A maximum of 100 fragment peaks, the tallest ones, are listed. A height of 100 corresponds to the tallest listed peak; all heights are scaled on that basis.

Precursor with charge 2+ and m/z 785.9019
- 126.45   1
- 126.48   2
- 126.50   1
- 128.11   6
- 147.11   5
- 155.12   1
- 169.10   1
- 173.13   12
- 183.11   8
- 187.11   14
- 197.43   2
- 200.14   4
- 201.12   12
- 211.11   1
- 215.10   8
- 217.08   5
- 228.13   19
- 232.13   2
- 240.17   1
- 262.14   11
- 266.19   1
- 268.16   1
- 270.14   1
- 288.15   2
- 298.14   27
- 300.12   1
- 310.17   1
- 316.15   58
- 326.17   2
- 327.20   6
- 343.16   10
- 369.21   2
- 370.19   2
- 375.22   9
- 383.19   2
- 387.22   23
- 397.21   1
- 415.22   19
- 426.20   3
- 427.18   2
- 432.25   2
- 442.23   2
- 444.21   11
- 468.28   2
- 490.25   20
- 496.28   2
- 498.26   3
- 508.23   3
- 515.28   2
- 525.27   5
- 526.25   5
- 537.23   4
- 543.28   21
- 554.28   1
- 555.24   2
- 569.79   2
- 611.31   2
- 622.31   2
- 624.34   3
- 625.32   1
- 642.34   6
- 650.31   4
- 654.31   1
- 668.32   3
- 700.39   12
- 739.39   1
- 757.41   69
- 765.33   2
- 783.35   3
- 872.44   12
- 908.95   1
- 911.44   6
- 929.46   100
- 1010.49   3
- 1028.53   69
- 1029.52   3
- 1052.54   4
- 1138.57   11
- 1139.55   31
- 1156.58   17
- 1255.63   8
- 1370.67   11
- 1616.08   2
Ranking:
  VTDVQVGDGPIDLDK | very strong, 99%
PTMs: none
Monoisotopic mass: 1569.7886 Da
Precursor error: +0.4 ppm
Intensity explained: 88%
Bond coverage: 12 of 14
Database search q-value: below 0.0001
Source protein: 5'-nucleotidase (SMACR_07294, A0A8S8ZNS7)
Species: Sordaria macrospora
Interpreted peaks: y9 = 929.46 | y10 = 1028.53 | y7 = 757.41 | b3 = 316.15 | y11-17 = 1139.55 | b3-18 = 298.14 | a4 = 387.22 | b5 = 543.28 | y4 = 490.25 | internal VQ = 228.13 | b4 = 415.22 | y11 = 1156.58 | internal DV-28 = 187.11 | y8 = 872.44 | a2 = 173.13 | y6 = 700.39 | b2 = 201.12 | y2 = 262.14 | internal TDVQ = 444.21 | y13 = 1370.67 | y11-18 = 1138.57 | internal DVQ = 343.16 | y3 = 375.22 | internal DV = 215.10 | b2-18 = 183.11 | b6 = 642.34 | y9-18 = 911.44 | internal VQV = 327.20 | b5-17 = 526.25 | b5-18 = 525.27 | y1 = 147.11 | internal TD = 217.08 | internal VQ-28 = 200.14 | b6-18 = 624.34 | internal DVQV = 442.23 | a5 = 515.28 | internal DGPI = 383.19 | a3 = 288.15 | y11-18^2+ = 569.79 | internal PID = 326.17 | b4-18 = 397.21 | internal GPI = 268.16 | b6-17 = 625.32

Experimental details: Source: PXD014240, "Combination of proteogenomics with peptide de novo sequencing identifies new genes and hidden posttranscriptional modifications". Sample origin: Sordaria macrospora. The sample: strain: R19027 (wild type); genotype: wild type; genome: PRJNA391581; material: mycelium; time: 7 days; medium: BMM liquid medium; method: trypsin digestion, pH 8. Digest: trypsin.